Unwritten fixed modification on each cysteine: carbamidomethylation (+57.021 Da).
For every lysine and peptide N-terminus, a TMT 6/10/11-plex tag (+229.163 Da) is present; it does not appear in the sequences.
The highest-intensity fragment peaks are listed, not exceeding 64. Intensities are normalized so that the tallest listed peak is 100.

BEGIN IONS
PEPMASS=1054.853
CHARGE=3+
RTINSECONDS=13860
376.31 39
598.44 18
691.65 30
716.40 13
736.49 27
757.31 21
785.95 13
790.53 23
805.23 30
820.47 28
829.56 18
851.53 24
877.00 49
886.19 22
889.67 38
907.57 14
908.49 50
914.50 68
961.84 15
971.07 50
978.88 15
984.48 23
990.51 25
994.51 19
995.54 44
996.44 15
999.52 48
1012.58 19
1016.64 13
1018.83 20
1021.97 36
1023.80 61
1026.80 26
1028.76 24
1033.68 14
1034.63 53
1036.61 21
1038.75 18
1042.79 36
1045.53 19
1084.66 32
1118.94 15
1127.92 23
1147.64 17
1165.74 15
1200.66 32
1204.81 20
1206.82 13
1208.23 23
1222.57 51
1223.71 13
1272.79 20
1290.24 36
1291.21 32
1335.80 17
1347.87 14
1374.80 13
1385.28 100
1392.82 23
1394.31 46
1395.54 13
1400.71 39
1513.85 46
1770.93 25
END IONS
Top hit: MYCDGQSESILGSLGLGLGSGDCTVK - 99%
PTMs: only the fixed ones
Formula: C127[13C]8H222N32[15N]2O46S3
Calculated mass: 3161.5449 Da
Intensity explained: 56%
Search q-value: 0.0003
From protein: Aflatoxin B1 aldehyde reductase member 2 (Akr7a2, Q8CG45)
Protein positions: 84-109
Organism: Rattus norvegicus
Specificity: one end was not made by the enzyme
Ion assignments:
* 376.31 = y1
* 736.49 = y4
* 851.53 = y5
* 908.49 = y6
* 995.54 = y7
* 1165.74 = y9
* 1222.57 = y10
* 1335.80 = y11
* 1392.82 = y12
* 984.48 = b6
* 1200.66 = b8
* 1400.71 = b10
* 1513.85 = b11
* 785.95 = b12++
* 829.56 = b13++
* 1770.93 = b14
* 886.19 = b14++
* 914.50 = b15++
* 971.07 = b16++
* 999.52 = b17++
* 1084.66 = b19++
* 1394.31 = b25++
* 1374.80 = y12-H2O
* 820.47 = b13-H2O++
* 877.00 = b14-H2O++
* 990.51 = b17-H2O++
* 1385.28 = b25-H2O++
* 1147.64 = y9-H2O or b21-H2O++
* 996.44 = y7 M+1
* 1223.71 = y10 M+1

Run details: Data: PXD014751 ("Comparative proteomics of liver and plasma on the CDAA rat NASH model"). The sample was prepared from Rattus norvegicus. The sample: strain: Han Wistar (RjHan:WI); time: 12 weeks on diet; diet: CDAA and CSAA animals mixed in one TMT plex. The protease here was trypsin. Run on Orbitrap Fusion Lumos, fragmented with CID. The fragment scans are low resolution (about ±0.5 m/z).